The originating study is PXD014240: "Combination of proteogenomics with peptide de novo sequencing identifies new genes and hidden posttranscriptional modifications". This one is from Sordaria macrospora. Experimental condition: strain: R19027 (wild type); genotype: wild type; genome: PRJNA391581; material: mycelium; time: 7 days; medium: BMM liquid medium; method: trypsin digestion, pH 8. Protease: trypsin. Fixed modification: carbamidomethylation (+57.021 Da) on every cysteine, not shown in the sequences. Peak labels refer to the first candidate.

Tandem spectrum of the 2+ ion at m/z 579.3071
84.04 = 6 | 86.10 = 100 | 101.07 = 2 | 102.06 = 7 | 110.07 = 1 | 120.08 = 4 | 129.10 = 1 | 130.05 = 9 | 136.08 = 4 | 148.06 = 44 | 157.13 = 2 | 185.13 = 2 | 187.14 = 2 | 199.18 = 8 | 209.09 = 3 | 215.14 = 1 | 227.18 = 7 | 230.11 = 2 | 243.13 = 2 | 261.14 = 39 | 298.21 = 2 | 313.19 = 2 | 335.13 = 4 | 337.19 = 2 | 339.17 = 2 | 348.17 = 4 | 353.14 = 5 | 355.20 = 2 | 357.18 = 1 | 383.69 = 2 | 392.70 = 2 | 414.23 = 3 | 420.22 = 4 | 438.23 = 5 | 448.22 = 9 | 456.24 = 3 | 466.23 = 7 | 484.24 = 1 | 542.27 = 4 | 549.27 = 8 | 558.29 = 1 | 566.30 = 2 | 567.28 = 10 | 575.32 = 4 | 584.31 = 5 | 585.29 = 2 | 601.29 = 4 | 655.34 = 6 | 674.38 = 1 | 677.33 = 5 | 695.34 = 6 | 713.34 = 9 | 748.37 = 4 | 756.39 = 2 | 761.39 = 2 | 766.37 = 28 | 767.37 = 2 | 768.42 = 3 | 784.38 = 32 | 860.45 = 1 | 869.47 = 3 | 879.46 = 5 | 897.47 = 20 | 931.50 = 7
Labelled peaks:
m/z 148.06: y1 +E
m/z 261.14: y2 +L
m/z 674.38: y6
m/z 484.24: b5
m/z 585.29: b6 +T
m/z 713.34: b7 +Q
m/z 784.38: b8 +A
m/z 897.47: b9 +L
m/z 130.05: y1-H2O
m/z 243.13: y2-H2O
m/z 209.09: b2-H2O
m/z 353.14: b4-H2O
m/z 466.23: b5-H2O
m/z 567.28: b6-H2O
m/z 695.34: b7-H2O
m/z 766.37: b8-H2O
m/z 767.37: b8-NH3
m/z 879.46: b9-H2O
m/z 102.06: a1
m/z 456.24: a5
m/z 756.39: a8
m/z 869.47: a9
m/z 157.13: int. AL-CO
m/z 185.13: int. AL
m/z 187.14: int. LT-CO
m/z 199.18: int. LL-CO
m/z 215.14: int. LT
m/z 227.18: int. LL
m/z 230.11: int. TQ
m/z 298.21: int. ALL
m/z 313.19: int. QAL
m/z 355.20: int. PGSL
m/z 414.23: int. LTQA
m/z 584.31: int. PGSLTQ
m/z 84.04: imm E-H2O
m/z 86.10: imm L/I
m/z 101.07: imm Q
Putative peptide: EPGSLTQALLE
Confidence: very high
Alternative assignments: none found
PTMs: none
Formula: C50H84N12O19
Bonds covered: 6 of 10
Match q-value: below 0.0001
From protein: Nudix hydrolase domain-containing protein (SMACR_00549, A0A8S8ZXD2)
Order not shown by the fragments: E1-L5